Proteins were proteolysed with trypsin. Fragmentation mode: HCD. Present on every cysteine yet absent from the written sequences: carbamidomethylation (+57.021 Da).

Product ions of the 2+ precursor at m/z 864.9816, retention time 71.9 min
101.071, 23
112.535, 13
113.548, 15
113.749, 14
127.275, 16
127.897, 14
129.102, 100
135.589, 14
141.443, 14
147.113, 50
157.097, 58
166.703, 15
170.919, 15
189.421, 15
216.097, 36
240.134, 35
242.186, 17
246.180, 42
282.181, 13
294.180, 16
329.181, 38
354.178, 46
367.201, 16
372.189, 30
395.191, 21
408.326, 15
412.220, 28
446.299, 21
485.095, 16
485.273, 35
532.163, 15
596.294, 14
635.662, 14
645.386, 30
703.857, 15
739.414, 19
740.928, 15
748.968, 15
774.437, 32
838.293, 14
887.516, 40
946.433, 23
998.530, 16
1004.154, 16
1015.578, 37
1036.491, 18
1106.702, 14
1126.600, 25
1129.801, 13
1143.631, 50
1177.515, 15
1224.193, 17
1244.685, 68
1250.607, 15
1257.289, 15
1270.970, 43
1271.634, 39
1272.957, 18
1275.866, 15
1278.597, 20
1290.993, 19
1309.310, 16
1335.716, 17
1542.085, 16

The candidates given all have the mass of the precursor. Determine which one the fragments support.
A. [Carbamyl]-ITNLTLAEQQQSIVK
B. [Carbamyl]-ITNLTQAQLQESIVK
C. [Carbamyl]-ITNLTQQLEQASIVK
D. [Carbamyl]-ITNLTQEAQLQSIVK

[Carbamyl]-ITNLTQQLEQASIVK, labeled C. Matched ions (b and y): 8 for A, 9 for B, 12 for C and 9 for D.

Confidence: confident, 99%
Assigned peaks:
imm Q: 101.071
a1: 129.102
y1: 147.113
b1: 157.097
int TN: 216.097
b2-H2O: 240.134
y2: 246.180
int TNL: 329.181
b3-H2O: 354.178
b3: 372.189
y4: 446.299
b4: 485.273
y6: 645.386
y7: 774.437
y8: 887.516
y9: 1015.578
y10-NH3: 1126.600
y10: 1143.631
y11: 1244.685